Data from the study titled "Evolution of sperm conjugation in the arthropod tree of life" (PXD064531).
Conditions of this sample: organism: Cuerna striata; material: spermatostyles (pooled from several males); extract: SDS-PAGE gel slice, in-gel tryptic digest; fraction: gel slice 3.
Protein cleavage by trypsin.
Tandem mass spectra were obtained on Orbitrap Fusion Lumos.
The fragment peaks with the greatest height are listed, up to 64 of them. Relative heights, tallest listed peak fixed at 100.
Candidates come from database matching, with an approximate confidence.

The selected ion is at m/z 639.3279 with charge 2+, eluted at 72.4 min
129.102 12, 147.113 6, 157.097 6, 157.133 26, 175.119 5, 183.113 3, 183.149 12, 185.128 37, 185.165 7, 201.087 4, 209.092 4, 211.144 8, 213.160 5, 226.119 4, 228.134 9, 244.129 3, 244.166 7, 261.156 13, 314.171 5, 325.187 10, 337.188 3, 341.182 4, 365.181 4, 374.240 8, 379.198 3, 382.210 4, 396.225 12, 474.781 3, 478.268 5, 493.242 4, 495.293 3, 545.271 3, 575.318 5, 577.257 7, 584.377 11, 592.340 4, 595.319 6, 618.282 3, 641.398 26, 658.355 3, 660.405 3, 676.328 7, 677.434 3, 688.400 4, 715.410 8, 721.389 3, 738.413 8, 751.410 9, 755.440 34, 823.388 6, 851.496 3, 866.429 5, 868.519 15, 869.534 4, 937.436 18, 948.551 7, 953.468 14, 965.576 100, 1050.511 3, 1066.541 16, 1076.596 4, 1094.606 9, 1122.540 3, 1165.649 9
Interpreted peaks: {"175.119": "y1+ +R", "577.257": "y5+", "676.328": "y6+ +V", "823.388": "y7+ +F", "937.436": "y8+ +N", "1050.511": "y9+ +I", "157.097": "b2+ +GV", "228.134": "b3+ +A", "129.102": "a2+"}
Call: GVAINFVTEGDR
Chance of being right: 0.90
Close rivals: -
PTMs: none | Chemical formula: C55H88N16O19 | Monoisotopic mass: 1276.6412 Da | Intensity explained: 12% | Bonds covered: 7 of 11 | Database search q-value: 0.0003 | Order not shown by the fragments: G1-V2, T8-D11
Probably mixed in: LAEPLNGPLLNK (2+, m/z 639.87): y1+ 147.113, b2+ 185.128, y2+ 261.156, b3+ 314.171, y3+ 374.240, y5+ 584.377, y6+ 641.398, y7+ 755.440, y8+ 868.519, y9+ 965.576